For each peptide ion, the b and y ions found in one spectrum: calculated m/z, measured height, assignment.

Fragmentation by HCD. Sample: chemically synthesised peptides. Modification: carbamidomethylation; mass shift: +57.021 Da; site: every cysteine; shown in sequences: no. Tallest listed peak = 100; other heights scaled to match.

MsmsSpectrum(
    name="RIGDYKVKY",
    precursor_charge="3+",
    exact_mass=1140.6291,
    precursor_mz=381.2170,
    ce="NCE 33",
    m_z=np.array([182.081,270.192,310.176,327.214,350.705,409.245,416.737,442.241,480.785,537.340,605.304,733.399,832.468]),
    rel=np.array([18,5,19,10,8,9,4,100,1,15,11,12,2]),
    assignment=["y1","b2","y2","b3","y5 2+","y3","b7 2+","b4","b8 2+","y4","b5","b6","b7"]
)

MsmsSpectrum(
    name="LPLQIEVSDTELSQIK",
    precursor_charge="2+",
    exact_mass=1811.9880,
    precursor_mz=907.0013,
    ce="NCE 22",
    m_z=np.array([147.113,211.144,260.197,324.228,452.287,475.287,565.371,588.372,694.413,745.391,793.482,801.933,818.462,850.459,880.514,933.489,995.541,1020.521,1119.589,1225.631,1248.632,1338.715,1361.716,1489.774,1602.859]),
    rel=np.array([8,15,8,8,54,23,62,8,31,8,46,15,23,100,8,23,15,85,38,15,85,8,62,15,15]),
    assignment=["y1","b2","y2","b3","b4","y4","b5","y5","b6","y13 2+","b7","y14 2+","y7","y15 2+","b8","y8","b9","y9","y10","b11","y11","b12","y12","y13","y14"]
)

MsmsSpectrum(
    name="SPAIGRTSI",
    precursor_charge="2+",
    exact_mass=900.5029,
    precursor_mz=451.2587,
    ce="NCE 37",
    m_z=np.array([132.102,185.092,219.134,256.129,320.182,342.195,407.743,476.283,533.304,646.388,683.383,717.425,814.478]),
    rel=np.array([2,47,3,32,3,1,10,3,79,69,2,100,5]),
    assignment=["y1","b2","y2","b3","y3","b7 2+","y8 2+","y4","y5","y6","b7","y7","y8"]
)

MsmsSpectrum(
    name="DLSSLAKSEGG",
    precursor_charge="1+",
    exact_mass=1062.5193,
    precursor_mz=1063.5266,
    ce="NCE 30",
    m_z=np.array([229.118,403.182,477.230,516.266,548.267,587.304,661.352,802.430,835.416,931.473]),
    rel=np.array([33,29,100,36,87,60,19,68,25,36]),
    assignment=["b2","b4","y5","b5","y6","b6","y7","b8","y9","b9"]
)

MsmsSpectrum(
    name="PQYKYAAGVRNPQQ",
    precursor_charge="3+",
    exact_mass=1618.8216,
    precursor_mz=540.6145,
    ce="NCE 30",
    m_z=np.array([147.076,226.119,275.135,340.674,372.188,376.192,389.182,411.711,435.233,440.222,489.756,517.277,567.806,624.828,642.332,673.354,680.340,697.862,737.383,741.400,751.377,761.892,798.422,822.414,869.459,879.436,940.496,978.504,1103.559,1248.648]),
    rel=np.array([73,58,4,7,12,21,19,15,2,5,4,12,12,95,16,12,18,11,100,7,9,6,29,7,14,4,8,2,5,7]),
    assignment=["y1","b2","y2","b5 2+","y3","b6 2+","b3","b7 2+","y8 2+","b8 2+","b9 2+","b4","b10 2+","b11 2+","y5","b12 2+","b5","y12 2+","b13 2+","y6","b6","y13 2+","y7","b7","y8","b8","y9","b9","y10","b11"]
)

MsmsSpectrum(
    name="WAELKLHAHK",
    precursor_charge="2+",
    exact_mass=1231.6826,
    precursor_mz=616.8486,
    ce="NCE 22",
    m_z=np.array([147.113,258.124,284.172,355.209,387.166,488.290,492.268,500.250,523.809,543.796,605.352,733.447,741.429,846.531,878.488,949.525,975.573,1086.584]),
    rel=np.array([40,31,41,19,54,48,37,23,49,100,53,31,16,34,22,45,20,36]),
    assignment=["y1","b2","y2","y3","b3","y8 2+","y4","b4","y9 2+","b9 2+","y5","y6","b6","y7","b7","b8","y8","b9"]
)

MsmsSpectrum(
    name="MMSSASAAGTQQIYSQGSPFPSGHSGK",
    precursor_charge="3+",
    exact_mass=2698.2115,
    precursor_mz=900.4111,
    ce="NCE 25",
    m_z=np.array([204.134,263.088,291.166,335.169,350.120,428.225,437.152,457.230,485.247,500.746,508.189,529.257,572.279,593.286,595.221,636.802,666.259,669.331,718.334,737.296,774.876,816.400,838.905,902.934,913.453,953.458,981.969,1000.485,1017.487,1053.006,1057.506,1096.522,1132.041,1151.482,1175.557,1185.565,1219.073,1264.566,1272.597,1284.593,1435.660,1548.744,1676.803,1804.861]),
    rel=np.array([2,42,8,1,15,4,3,5,5,2,6,2,3,1,3,4,3,44,5,4,3,5,3,3,45,8,48,12,52,33,27,82,30,4,29,8,100,3,24,15,28,8,4,2]),
    assignment=["y2","b2","y3","y7 2+","b3","y4","b4","y9 2+","y5","y10 2+","b5","y11 2+","y6","y12 2+","b6","y13 2+","b7","y7","y14 2+","b8","y15 2+","y8","y16 2+","y17 2+","y9","y18 2+","y19 2+","y10","y20 2+","y21 2+","y11","y22 2+","y23 2+","b12","y24 2+","y12","y25 2+","b13","y13","y26 2+","y14","y15","y16","y17"]
)

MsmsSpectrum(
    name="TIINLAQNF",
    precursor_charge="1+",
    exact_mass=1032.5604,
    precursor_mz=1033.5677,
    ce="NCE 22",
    m_z=np.array([166.086,215.139,280.129,328.223,408.188,442.266,479.225,555.350,592.309,626.387,706.352,754.446,819.436,868.489]),
    rel=np.array([2,5,7,5,38,42,24,94,29,100,51,91,42,77]),
    assignment=["y1","b2","y2","b3","y3","b4","y4","b5","y5","b6","y6","b7","y7","b8"]
)

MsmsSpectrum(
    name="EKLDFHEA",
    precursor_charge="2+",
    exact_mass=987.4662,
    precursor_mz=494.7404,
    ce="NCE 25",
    m_z=np.array([219.098,258.145,356.156,371.229,385.695,430.219,450.217,503.225,618.252,731.336,770.383,899.426]),
    rel=np.array([8,11,16,9,46,33,98,32,48,100,28,9]),
    assignment=["y2","b2","y3","b3","b6 2+","y7 2+","b7 2+","y4","y5","y6","b6","b7"]
)